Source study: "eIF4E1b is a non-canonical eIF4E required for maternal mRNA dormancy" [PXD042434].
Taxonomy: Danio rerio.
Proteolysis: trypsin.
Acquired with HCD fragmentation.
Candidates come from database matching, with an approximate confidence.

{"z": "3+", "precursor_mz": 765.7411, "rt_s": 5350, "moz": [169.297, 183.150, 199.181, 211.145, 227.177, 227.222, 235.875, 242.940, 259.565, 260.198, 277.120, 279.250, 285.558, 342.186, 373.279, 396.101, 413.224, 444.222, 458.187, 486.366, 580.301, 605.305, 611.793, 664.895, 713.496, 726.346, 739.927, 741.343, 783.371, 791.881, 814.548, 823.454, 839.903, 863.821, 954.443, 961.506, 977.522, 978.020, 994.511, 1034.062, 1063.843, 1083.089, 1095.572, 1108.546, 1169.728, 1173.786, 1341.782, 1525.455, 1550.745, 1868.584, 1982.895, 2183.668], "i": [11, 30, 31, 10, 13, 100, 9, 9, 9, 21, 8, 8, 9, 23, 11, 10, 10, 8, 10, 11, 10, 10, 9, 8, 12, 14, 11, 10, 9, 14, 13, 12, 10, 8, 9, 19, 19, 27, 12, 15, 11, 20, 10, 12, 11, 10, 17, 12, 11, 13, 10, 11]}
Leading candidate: MPLATSTDHGN(+0.98)NLQTVQLLIK (moderate, 80%); alternatively MPLATSTDHGNN(+0.98)LQTVQLLIK (very low, 10%)
Precursor neutral mass: 2294.201 Da
Identified fragments for the leading candidate: 260.20 y2, 342.19 b3, 373.28 y3, 413.22 b4, 486.37 y4, 713.50 y6, 739.93 y13 2+, 741.34 b14 2+, 814.55 y7, 954.44 b9, 977.52 y18 2+, 978.02 y18 2+ isotope, 1034.06 y19 2+, 1169.73 y10, 1341.78 y12